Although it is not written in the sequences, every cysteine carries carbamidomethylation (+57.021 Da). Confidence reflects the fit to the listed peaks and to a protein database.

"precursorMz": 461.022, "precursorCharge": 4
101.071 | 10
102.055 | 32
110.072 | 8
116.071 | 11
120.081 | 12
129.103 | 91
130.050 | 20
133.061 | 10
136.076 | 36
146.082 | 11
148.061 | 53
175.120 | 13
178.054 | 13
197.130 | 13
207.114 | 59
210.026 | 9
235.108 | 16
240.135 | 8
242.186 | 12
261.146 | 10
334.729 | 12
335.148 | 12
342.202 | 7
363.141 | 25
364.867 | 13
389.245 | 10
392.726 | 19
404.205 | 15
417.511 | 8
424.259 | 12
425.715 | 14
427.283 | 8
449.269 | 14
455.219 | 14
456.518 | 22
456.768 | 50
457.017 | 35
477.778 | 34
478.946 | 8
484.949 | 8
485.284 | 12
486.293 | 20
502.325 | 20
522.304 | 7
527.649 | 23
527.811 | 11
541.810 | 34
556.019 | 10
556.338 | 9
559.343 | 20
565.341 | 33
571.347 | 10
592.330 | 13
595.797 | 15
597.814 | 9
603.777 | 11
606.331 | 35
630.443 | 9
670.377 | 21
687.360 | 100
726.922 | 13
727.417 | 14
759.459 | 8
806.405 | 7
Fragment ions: 148.061 y1 +E, 261.146 y2 +L, 389.245 y3 +K, 502.325 y4 +L, 759.459 y6 +EK, 342.202 b5++, 392.726 b6++ +T, 449.269 b7++ +L, 477.778 b8++ +G, 541.810 b9++ +Q, 606.331 b10++ +E, 670.377 b11++ +K, 726.922 b12++ +L, 484.949 b12+++, 527.649 b13+++ +K, 565.341 b14+++ +L, 130.050 y1-H2O, 597.814 b10-NH3++, 456.518 p-H2O++++, 456.768 p-NH3++++, 101.071 Imm-Q, 102.055 Imm-E, 457.017 p-NH3++++ M+1, 485.284 b12+++ M+1, 727.417 b12++ M+1
Peptide call: RRQLETLGQEKLKLE
Match confidence: almost certain
Other contenders: -
Modifications: none | Chemical formula: C79H141N25O25 | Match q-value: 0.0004 | From protein: Keratin, type II cytoskeletal 8 (KRT8, P05787) | Position in protein: 148-162 | Measured neutral mass: 1840.059 Da

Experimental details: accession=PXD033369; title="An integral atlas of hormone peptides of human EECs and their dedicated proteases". Source species: Homo sapiens. Peptides analyzed as is, no protease digest. Instrument for these spectra: Orbitrap Exploris 480.